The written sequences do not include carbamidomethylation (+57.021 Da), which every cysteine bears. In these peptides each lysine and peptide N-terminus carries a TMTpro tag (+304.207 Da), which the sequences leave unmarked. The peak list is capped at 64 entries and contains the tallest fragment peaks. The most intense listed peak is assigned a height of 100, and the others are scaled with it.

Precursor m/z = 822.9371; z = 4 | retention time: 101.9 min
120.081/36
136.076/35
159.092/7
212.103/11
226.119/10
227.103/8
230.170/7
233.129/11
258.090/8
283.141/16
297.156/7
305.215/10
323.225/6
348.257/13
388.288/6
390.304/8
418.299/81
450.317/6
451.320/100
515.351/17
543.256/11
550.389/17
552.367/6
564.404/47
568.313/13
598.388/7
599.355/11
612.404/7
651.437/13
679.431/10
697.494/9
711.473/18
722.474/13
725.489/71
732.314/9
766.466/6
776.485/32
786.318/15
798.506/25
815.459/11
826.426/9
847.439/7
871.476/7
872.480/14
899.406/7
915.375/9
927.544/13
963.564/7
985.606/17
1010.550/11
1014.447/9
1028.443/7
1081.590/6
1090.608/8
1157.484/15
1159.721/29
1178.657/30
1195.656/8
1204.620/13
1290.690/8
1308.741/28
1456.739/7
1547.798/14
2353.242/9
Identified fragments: 451.320 y1 | 564.404 y2 | 711.473 y3 | 798.506 y4 | 927.544 y5 | 1090.608 y6 | 1290.690 y8 | 418.299 b1 | 515.351 b2 | 612.404 b3 | 725.489 b4 | 985.606 b6 | 390.304 a1 | 697.494 a4 | 212.103 int PN | 258.090 int PC | 283.141 int PNA | 543.256 int PYPNA | 568.313 int PPIPY | 732.314 int PCFNNV | 120.081 immonium F | 136.076 immonium Y | 305.215 cleaved tag
Call: LPPIPYPNAPCFNNVAEYESFLK (0.99)
Mods: only the fixed ones | Elemental formula: C142[13C]14H232N30[15N]4O41S | Theoretical neutral mass: 3287.7186 Da | Precursor error: +0.2 ppm | Protein match: U7 snRNA-associated Sm-like protein LSm11 (Lsm11, A6HDQ3) | Measured neutral mass: 3287.719 Da | Order not shown by the fragments: P5-Y6, P7-V15, A16-E17

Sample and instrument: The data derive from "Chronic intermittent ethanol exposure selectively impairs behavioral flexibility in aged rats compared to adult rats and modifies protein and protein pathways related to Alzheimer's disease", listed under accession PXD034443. Organism of origin: Rattus norvegicus. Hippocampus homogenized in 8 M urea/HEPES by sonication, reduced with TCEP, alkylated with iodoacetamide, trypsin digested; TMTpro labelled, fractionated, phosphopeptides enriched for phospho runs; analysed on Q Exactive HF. Sample conditions: material: hippocampus; time: young adult (8 weeks old at start); tmt mix: ethanol gavage and water gavage rats; fraction: 12. The digest was prepared with trypsin. Data were collected on Q Exactive HF.